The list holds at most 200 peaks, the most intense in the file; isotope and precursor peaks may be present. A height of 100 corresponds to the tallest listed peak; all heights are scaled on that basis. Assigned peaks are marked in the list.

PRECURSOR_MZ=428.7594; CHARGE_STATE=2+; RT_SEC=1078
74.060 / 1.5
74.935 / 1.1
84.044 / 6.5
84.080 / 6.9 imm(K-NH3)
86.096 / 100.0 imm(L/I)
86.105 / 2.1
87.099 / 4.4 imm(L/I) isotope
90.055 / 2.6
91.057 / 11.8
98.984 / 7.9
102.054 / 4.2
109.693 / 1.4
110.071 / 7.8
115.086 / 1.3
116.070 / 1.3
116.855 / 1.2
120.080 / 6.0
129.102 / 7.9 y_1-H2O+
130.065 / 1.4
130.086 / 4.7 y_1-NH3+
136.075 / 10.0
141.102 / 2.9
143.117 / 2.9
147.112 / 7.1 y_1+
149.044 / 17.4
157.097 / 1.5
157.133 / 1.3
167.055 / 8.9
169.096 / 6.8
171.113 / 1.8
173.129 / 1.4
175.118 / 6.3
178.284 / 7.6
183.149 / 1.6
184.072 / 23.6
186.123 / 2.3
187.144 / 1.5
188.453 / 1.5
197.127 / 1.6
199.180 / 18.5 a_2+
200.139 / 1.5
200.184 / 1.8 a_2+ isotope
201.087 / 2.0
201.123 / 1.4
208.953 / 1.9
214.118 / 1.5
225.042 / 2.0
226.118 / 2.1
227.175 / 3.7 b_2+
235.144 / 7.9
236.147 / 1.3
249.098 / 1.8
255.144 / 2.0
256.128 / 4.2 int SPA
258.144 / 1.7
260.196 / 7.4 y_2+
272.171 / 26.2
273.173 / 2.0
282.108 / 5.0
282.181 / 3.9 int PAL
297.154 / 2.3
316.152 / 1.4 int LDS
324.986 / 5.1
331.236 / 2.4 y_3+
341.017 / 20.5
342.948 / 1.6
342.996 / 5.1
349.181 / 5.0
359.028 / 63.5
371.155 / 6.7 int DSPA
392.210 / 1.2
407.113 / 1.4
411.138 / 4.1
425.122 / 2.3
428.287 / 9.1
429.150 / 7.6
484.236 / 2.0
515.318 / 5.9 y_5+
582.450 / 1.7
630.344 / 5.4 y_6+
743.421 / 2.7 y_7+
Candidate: LLDSPALK (prob. 80%)

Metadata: The sample is from Homo sapiens. Conditions of this sample: material: conditioned medium; strain: leader subpopulation. Proteins were proteolysed with trypsin. How were the spectra acquired? On Thermo Orbitrap Fusion Lumos Tribrid, using HCD.